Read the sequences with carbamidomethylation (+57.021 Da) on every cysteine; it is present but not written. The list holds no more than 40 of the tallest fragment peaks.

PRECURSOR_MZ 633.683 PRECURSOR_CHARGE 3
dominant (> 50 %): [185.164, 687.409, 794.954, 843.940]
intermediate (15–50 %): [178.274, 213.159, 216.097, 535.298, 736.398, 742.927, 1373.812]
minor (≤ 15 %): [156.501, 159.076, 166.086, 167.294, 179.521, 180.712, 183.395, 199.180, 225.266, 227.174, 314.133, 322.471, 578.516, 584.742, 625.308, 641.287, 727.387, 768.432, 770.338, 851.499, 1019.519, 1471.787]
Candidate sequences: not identified
Observed mass: 1898.027 Da

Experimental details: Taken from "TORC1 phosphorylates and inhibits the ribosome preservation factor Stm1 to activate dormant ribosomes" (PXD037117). Species in the dataset: Saccharomyces cerevisiae and Homo sapiens. Sample details: extract: phosphopeptides (Fe(III)-IMAC enrichment). Source instrument: Orbitrap Fusion Lumos.